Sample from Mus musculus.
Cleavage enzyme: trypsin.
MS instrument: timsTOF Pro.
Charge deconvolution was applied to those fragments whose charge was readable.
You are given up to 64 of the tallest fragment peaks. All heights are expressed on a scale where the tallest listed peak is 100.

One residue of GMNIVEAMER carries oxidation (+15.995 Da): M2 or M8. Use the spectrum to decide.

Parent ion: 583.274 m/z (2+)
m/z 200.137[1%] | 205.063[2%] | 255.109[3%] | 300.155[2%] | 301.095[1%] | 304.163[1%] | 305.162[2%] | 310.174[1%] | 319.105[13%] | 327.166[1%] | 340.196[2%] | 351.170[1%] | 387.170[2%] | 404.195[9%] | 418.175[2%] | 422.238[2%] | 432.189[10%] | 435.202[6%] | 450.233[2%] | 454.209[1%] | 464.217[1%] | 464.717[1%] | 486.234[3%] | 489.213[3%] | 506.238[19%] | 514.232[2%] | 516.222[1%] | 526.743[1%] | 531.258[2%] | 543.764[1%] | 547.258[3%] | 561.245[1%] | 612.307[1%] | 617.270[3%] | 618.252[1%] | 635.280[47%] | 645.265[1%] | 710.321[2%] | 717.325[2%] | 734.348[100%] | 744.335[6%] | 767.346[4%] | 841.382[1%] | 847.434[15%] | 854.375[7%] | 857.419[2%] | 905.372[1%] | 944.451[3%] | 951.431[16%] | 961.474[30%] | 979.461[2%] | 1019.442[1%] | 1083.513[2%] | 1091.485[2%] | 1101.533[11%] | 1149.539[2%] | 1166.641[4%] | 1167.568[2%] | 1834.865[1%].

The modification must be on M2, not on M8, to fit y5 at 635.280, y6 at 734.348 and y8 at 961.474. The modification lies on M2, hence GM[Oxidation]NIVEAMER.

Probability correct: 99%
Identified fragments:
  205.063 b2
  255.109 b3-CH4SO
  300.155 int VEA
  301.095 b3-H2O
  304.163 y2
  319.105 b3
  404.195 a4
  418.175 y3-NH3
  432.189 b4
  435.202 y3
  489.213 y4-NH3
  506.238 y4
  514.232 b5-NH3
  531.258 b5
  617.270 y5-H2O
  618.252 y5-NH3
  635.280 y5
  717.325 y6-NH3
  734.348 y6
  847.434 y7
  944.451 y8-NH3
  961.474 y8
  1091.485 y9-NH3